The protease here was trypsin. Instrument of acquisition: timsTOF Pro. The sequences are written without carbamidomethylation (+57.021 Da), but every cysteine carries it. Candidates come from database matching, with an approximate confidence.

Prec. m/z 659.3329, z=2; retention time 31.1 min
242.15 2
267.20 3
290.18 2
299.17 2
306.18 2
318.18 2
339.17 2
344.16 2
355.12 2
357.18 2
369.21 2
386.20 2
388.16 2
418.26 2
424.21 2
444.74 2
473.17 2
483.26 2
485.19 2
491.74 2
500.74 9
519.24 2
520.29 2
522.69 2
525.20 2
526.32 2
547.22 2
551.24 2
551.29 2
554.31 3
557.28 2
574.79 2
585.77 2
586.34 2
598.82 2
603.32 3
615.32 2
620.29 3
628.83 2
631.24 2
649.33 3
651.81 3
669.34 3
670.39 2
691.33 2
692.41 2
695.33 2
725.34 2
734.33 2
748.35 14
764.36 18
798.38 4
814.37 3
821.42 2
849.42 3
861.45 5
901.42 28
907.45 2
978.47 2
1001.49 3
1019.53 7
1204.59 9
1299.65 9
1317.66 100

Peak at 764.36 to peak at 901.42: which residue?
The two peaks differ by 137.06; this matches histidine (H), residue mass 137.06.

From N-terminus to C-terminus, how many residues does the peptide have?
11 residues.

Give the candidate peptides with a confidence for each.
LGFVHDETIMR - firm

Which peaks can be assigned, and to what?
290.18 a3, 318.18 b3, 491.74 y8-H2O^2+, 500.74 y8^2+, 520.29 y4, 526.32 a5, 554.31 b5, 649.33 y5, 669.34 b6, 764.36 y6, 798.38 b7, 901.42 y7, 1204.59 y10, 1317.66 precursor

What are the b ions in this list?
b3, b5, b6 and b7.

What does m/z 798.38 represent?
The ion at m/z 798.38 is b7, corresponding to the first 7 residues (LGFVHDE), charge 1+.